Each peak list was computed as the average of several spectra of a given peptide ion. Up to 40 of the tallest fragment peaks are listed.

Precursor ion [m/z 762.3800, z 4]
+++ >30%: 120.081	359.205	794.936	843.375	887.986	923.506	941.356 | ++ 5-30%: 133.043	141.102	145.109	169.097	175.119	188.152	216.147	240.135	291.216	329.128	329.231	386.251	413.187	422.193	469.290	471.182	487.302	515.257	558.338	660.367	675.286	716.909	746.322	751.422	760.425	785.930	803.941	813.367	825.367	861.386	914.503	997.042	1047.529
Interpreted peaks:
175.119  y1 +R
359.205  y3 +PS
941.356  y8
471.182  y8++
216.147  b1 +[+144.1021]-A
329.231  b2 +I
386.251  b3 +G
487.302  b4 +T
558.338  b5 +A
1047.529  b9
660.367  b10++ +K[+144.1021]
716.909  b11++ +L
760.425  b12++ +S
803.941  b13++ +S
887.986  b15++ +PA
923.506  b16++ +A
997.042  b17++ +F
515.257  y5-H3PO4
675.286  y6-H3PO4
746.322  y7-H3PO4
843.375  y8-H3PO4
422.193  y8-H3PO4++
469.290  b4-H2O
751.422  b12-H2O++
794.936  b13-H2O++
188.152  a1
141.102  internal-PA-CO
169.097  internal-PA
240.135  internal-PAA
329.128  internal-PAC[+57.0215]
120.081  Imm-F
133.043  Imm-C(cam)
145.109  tag ion
Top hit: [+144.1021]-AIGTAC[+57.0215]TLDK[+144.1021]LSSPAAFLPAC[+57.0215]SS[+79.9663]PSR
ID confidence: moderate, 80%
Lower-ranked matches: [+144.1021]-AIGTAC[+57.0215]TLDK[+144.1021]LSSPAAFLPAC[+57.0215]S[+79.9663]SPSR [very weak, 15%]
These differ only in where the modification sits.
Source protein: C2 domain-containing protein 5 (C2cd5, Q7TPS5)
Position in protein: 238-263
Taxon: Mus musculus

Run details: Species: Mus musculus. Fragmentation used: HCD.